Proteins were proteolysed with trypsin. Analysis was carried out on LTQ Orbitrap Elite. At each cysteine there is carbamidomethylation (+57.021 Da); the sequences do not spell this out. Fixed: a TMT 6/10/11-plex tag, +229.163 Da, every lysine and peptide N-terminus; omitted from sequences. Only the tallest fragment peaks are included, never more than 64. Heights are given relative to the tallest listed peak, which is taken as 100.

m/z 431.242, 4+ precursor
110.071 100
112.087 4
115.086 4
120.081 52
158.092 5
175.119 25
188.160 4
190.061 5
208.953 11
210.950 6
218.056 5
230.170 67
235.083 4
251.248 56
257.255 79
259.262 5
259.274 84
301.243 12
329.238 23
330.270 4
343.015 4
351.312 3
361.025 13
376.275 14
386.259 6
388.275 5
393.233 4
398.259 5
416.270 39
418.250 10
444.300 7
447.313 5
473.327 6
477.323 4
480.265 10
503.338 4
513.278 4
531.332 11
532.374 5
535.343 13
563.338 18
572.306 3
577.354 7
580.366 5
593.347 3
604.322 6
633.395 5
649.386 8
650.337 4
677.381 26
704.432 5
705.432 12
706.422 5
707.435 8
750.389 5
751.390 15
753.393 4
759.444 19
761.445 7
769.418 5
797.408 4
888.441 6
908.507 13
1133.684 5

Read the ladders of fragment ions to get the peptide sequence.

The 4+ precursor ion, m/z 431.242, has neutral mass 1720.939 Da.

y series, read from the C-terminus, beginning at water plus a proton (19.018):
y1 175.119: +156.101 = R
y ion 761.445: +586.326 = an unread stretch
y ion 908.507: +147.062 = F
Subtracting the last y ion from MH+: 813.44 = an unread stretch

Beginning at a proton (1.007), read the b ions from the N-terminus:
b1 329.238: +328.231 = V with the terminal +229.16
b2 416.270: +87.032 = S
b3 563.338: +147.068 = F
b4 677.381: +114.043 = N

Given the precursor mass, the b ion at 677.381 and the y ion at 908.507 break bonds that are 137.07 apart: H

These singly charged ions give only part of the sequence: VSFNHF[586.326]R.

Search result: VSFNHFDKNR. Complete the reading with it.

586.326 = DK(tmt)N (calculated 586.328)
The peptide's calculated mass is 1720.941 Da.

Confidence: 99%
Marked peaks:
110.071 imm. H
112.087 imm. R-NH3
120.081 imm. F
158.092 y1-NH3
175.119 y1
230.170 whole tag
301.243 a1
329.238 b1
388.275 a2
398.259 b2-H2O
416.270 b2
535.343 a3
563.338 b3
649.386 a4
677.381 b4
761.445 y4
797.408 b5-NH3
908.507 y5